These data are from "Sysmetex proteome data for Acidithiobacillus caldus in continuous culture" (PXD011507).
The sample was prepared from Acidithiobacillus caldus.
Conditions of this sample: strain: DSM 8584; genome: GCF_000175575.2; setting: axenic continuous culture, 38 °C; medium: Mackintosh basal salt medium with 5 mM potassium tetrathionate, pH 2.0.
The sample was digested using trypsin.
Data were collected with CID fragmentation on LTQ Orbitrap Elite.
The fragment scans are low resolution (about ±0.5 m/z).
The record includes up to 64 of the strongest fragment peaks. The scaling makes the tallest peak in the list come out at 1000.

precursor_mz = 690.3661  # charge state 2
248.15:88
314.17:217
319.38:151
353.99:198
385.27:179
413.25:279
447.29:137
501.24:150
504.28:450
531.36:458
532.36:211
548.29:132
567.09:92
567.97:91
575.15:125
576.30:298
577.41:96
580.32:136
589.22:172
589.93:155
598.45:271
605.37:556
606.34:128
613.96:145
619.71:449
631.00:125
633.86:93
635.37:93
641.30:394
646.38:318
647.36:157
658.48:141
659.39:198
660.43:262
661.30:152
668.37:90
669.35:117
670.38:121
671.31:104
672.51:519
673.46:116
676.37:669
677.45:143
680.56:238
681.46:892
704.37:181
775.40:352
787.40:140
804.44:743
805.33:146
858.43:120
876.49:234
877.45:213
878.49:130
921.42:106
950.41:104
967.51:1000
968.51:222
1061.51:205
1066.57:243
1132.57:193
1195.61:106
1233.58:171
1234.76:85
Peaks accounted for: 248.15 -> y2, 314.17 -> b3, 385.27 -> a4, 413.25 -> b4, 447.29 -> y4, 504.28 -> y5, 548.29 -> a5, 576.30 -> b5, 577.41 -> b5 13C, 598.45 -> y11^2, 605.37 -> y6, 606.34 -> y6 13C, 633.86 -> y12^2, 659.39 -> y7-17, 676.37 -> y7, 677.45 -> y7 13C, 681.46 -> p-18^2, 704.37 -> b6, 775.40 -> b7, 787.40 -> y8-17, 804.44 -> y8, 805.33 -> y8 13C, 858.43 -> b8-18, 876.49 -> b8, 967.51 -> y9, 968.51 -> y9 13C, 1061.51 -> b10, 1066.57 -> y10, 1132.57 -> b11, 1195.61 -> y11, 1233.58 -> b12, 1234.76 -> b12 13C
Putative IDs:
  LAEVYQATGQATK: confident
Modifications: none | Theoretical neutral mass: 1378.7092 Da | Share of listed intensity explained: 60% | Bonds covered: 12 of 12 | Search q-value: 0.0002 | Species: Acidithiobacillus caldus | Residues the ladder does not order: none